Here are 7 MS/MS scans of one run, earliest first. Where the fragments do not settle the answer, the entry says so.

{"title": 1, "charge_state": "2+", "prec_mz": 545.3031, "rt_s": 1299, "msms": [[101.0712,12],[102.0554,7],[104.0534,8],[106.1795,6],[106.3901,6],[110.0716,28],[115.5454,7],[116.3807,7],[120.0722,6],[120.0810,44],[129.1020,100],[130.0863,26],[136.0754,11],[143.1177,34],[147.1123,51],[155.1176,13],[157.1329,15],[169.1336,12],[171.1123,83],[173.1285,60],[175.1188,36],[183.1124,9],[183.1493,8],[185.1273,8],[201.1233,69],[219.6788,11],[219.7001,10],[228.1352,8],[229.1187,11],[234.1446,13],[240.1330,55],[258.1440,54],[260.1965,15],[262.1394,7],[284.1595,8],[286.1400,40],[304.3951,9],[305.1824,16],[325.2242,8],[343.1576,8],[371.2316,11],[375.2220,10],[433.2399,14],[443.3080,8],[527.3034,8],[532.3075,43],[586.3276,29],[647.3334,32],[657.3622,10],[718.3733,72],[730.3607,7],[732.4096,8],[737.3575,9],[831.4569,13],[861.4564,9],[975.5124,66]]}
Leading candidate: IGSLADVQASK picked at isotope +1
Conf.: 99%
Annotation: y1 147.1123, y2 234.1446, y3 305.1824, y4 433.2399, y5 532.3075, y6 647.3334, y7 718.3733, y8 831.4569, y10 975.5124, b2 171.1123, b3 258.1440, b4 371.2316, y1-H2O 129.1020, y1-NH3 130.0863, b3-H2O 240.1330, a2 143.1177, int LA-CO 157.1329, int SL-CO 173.1285, int SL-H2O 183.1124, int LA 185.1273, int SL 201.1233, int VQ 228.1352, int ADV 286.1400, imm. Q 101.0712

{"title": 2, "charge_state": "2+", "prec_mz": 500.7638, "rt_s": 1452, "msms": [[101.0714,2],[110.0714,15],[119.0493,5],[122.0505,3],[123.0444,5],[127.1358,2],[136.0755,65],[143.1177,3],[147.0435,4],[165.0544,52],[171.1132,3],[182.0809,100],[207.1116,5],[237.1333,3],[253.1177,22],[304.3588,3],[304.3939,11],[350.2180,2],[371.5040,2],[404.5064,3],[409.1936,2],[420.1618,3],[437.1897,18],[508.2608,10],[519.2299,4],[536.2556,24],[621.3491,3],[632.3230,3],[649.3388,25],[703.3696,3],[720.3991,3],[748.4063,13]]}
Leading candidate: NGQHVLVAY
Conf.: 99%
Annotation: y1 182.0809, y2 253.1177, b4 437.1897, b5 536.2556, b6 649.3388, b7 748.4063, b4-NH3 420.1618, b5-NH3 519.2299, a4 409.1936, a5 508.2608, a6 621.3491, int VA-CO 143.1177, int VA 171.1132, int HV 237.1333, int HVL 350.2180, imm. Q 101.0714, imm. H 110.0714, imm. Y 136.0755

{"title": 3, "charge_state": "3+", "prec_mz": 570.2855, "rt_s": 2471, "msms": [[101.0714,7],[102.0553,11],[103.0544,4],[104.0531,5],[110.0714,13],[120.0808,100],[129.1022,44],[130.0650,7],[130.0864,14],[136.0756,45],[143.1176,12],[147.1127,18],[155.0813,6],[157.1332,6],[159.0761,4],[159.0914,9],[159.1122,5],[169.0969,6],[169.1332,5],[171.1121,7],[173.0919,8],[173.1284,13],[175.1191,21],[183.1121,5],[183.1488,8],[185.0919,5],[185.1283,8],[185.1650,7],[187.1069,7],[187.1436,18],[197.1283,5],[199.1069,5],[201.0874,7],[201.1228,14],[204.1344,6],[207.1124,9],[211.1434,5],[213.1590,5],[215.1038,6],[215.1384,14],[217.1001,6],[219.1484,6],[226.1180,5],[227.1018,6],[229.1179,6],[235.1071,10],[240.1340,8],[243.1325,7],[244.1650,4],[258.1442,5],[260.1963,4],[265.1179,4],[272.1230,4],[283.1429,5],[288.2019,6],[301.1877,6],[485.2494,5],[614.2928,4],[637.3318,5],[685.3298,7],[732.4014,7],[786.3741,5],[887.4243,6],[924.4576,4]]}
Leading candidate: EASIYTGVTTAEYFR picked at isotope +1
Conf.: 65%
Annotation: y1 175.1191, y3 485.2494, y3++ 243.1325, y4 614.2928, y5 685.3298, y6 786.3741, y7 887.4243, b2 201.0874, a1 102.0553, a2 173.0919, int TGV-H2O 240.1340, int TGV 258.1442, imm. F 120.0808, imm. Y 136.0756

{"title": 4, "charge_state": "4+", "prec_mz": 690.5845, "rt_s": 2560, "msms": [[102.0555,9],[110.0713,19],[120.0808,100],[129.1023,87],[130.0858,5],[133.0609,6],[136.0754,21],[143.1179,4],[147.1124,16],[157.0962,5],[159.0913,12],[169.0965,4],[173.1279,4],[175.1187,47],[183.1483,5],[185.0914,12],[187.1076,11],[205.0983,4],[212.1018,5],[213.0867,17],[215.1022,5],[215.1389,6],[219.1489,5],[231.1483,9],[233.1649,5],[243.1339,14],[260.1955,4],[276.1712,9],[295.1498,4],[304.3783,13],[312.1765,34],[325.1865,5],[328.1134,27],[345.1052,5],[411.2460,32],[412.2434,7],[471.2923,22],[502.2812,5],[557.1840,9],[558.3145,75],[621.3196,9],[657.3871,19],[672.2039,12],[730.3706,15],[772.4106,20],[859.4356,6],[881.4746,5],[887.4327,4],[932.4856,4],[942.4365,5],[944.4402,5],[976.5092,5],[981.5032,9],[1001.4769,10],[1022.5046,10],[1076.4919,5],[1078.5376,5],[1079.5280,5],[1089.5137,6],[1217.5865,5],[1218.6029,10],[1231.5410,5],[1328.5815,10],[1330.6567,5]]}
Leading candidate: KFFED[+14.0157]KGFGFITPDDGGDDVFVHR
Conf.: 40%
Other candidates: KFFE[+14.0157]DKGFGFITPDDGGDDVFVHR - 25%; KFFEDK[+14.0157]GFGFITPDDGGDDVFVHR - 20%
Annotation (top candidate): y1 175.1187, y2 312.1765, y3 411.2460, y4 558.3145, y5 657.3871, y6 772.4106, y7 887.4327, y8 944.4402, y9 1001.4769, y11 1231.5410, y12 1328.5815, b2 276.1712, b10 1217.5865, y2-NH3 295.1498, int PD-CO 185.0914, int DV-CO 187.1076, int GF 205.0983, int PD 213.0867, int DV 215.1022, int IT 215.1389, int PDD 328.1134, int DDGG 345.1052, int PDDGGD 557.1840, imm. E 102.0555, imm. H 110.0713, imm. F 120.0808

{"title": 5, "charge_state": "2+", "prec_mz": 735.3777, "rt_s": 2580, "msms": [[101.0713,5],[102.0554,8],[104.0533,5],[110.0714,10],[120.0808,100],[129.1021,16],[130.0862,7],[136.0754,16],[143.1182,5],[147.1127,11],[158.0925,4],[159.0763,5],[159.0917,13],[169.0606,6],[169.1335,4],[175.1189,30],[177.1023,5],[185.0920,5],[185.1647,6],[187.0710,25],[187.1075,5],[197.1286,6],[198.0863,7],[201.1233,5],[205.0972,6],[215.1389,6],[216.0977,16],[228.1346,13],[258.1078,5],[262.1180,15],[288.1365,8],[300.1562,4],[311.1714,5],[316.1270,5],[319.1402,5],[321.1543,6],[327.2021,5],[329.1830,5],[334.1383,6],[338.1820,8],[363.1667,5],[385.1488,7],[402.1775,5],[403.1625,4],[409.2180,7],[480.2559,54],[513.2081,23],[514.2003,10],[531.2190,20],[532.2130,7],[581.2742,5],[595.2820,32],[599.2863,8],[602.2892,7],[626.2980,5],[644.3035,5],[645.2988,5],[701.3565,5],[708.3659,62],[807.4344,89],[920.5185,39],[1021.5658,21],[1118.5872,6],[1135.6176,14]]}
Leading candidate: EGFNTLVIDAAYR picked at isotope +1
Conf.: 99%
Annotation: y1 175.1189, y2 338.1820, y3 409.2180, y4 480.2559, y5 595.2820, y6 708.3659, y7 807.4344, y8 920.5185, y9 1021.5658, y10 1135.6176, b2 187.0710, b3 334.1383, y1-NH3 158.0925, y2-NH3 321.1543, y10-NH3 1118.5872, b2-H2O 169.0606, b3-H2O 316.1270, b5-H2O 531.2190, b6-H2O 644.3035, a1 102.0554, a2 159.0763, int GF-CO 177.1023, int TL-H2O 197.1286, int NT-H2O 198.0863, int GF 205.0972, int TL 215.1389, int NT 216.0977, int DAA 258.1078, int FN 262.1180, int IDA 300.1562, int NTL-H2O 311.1714, int GFN 319.1402, int NTL 329.1830, int FNT 363.1667, imm. F 120.0808, imm. Y 136.0754

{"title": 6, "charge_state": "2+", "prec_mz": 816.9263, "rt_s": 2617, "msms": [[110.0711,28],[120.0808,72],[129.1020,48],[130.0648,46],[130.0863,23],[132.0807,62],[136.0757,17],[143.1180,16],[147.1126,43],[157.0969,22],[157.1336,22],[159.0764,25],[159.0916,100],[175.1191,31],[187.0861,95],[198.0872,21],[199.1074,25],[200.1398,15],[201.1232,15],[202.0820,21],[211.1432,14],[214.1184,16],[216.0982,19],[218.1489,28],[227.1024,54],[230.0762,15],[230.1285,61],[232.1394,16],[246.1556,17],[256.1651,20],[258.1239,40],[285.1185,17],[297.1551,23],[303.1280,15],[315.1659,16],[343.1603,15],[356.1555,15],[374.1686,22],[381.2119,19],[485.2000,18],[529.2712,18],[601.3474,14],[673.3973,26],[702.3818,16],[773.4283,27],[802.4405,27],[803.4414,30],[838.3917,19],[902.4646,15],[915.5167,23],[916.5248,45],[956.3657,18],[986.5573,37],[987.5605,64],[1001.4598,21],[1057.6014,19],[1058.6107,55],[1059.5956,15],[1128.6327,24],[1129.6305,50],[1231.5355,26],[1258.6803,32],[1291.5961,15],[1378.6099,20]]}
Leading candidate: TGGSAEAAALEATAAALR picked at isotope +2
Conf.: 99%
Annotation: y1 175.1191, y7 673.3973, y8 802.4405, y9 915.5167, y10 986.5573, y11 1057.6014, y12 1128.6327, b2 159.0764, b3 216.0982, b4 303.1280, b5 374.1686, b3-H2O 198.0872, b4-H2O 285.1185, b5-H2O 356.1555, b6-H2O 485.2000, y8 13C 803.4414, y9 13C 916.5248, y10 13C 987.5605, y11 13C 1058.6107, y12 13C 1129.6305

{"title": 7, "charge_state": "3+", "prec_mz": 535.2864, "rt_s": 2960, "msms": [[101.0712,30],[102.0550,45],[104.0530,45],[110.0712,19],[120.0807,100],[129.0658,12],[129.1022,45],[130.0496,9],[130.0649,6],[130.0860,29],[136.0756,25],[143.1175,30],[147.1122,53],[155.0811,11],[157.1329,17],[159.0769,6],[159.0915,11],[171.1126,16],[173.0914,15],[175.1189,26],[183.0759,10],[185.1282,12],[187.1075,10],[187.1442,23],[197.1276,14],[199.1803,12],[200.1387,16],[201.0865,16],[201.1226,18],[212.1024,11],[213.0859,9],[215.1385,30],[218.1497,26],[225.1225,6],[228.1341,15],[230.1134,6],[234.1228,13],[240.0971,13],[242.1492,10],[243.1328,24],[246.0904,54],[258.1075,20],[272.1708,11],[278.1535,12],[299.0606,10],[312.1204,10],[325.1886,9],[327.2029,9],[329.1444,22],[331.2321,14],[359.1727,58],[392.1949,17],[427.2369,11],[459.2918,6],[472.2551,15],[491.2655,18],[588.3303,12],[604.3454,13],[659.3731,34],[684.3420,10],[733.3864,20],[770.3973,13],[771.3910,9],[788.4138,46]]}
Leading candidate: LEASGELAVEIVNMK picked at isotope +1
Conf.: 99%
Annotation: y1 147.1122, y2 278.1535, y3 392.1949, y4 491.2655, y5 604.3454, y6 733.3864, b2 243.1328, b8 771.3910, y1-H2O 129.1022, y1-NH3 130.0860, b2-H2O 225.1225, a2 215.1385, int IVN 327.2029, imm. E 102.0550, imm. M 104.0530

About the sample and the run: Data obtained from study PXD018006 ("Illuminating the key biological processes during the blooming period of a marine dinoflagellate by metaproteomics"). The sample material stems from Prorocentrum donghaiense. Recorded for this sample: material: cells (field phytoplankton); setting: coastal sea, dinoflagellate bloom area; extract: tryptic peptides, high-pH reversed-phase fraction. Digestion: trypsin. Setup: Q Exactive HF, HCD.